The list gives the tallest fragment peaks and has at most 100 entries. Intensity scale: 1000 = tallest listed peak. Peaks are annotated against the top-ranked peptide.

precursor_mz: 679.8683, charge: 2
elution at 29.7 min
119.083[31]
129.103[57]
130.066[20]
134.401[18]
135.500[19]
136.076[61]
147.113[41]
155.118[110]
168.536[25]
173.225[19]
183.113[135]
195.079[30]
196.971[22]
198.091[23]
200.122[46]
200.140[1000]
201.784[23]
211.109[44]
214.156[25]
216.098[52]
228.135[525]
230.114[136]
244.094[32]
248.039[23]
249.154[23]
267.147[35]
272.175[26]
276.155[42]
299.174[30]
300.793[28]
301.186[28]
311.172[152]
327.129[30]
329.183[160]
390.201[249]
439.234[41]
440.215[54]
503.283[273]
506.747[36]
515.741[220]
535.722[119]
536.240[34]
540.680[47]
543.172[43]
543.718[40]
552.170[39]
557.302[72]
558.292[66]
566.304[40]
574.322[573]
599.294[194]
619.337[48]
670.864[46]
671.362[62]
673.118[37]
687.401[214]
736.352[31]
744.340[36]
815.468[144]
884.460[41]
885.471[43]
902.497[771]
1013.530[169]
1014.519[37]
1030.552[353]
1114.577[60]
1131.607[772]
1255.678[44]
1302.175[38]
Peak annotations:
y1 +K	147.113
y2 +E	276.155
y3 +N	390.201
y4 +L	503.283
y5 +A	574.322
y6 +I	687.401
y7 +Q	815.468
y8 +S	902.497
y9 +Q	1030.552
y10 +T	1131.607
y10²⁺	566.304
b2 +NL	228.135
b3 +T	329.183
y1-H2O	129.103
y5-NH3	557.302
y8-NH3	885.471
y9-NH3	1013.530
y10-NH3	1114.577
b2-NH3	211.109
b3-H2O	311.172
b4-H2O	439.234
b4-NH3	440.215
a2	200.140
a3	301.186
parent-H2O²⁺	670.864
parent-NH3²⁺	671.362
int QS	216.098
int TQ	230.114
int NE	244.094
int ALN	299.174
Shortlist:
* NLTQSQIALNEK, confident
Elemental formula: C57H99N17O21
Precursor mass error: +1.4 ppm
Share of listed intensity explained: 76%
Bonds covered: 10 of 11
Source protein: Eukaryotic translation initiation factor 3 subunit F (EIF3F, O00303)
Species: Homo sapiens
Precursor neutral mass: 1357.722 Da
Residues whose order the peaks leave open: N1-L2

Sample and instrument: Derived from Homo sapiens. Peptides were fragmented with HCD.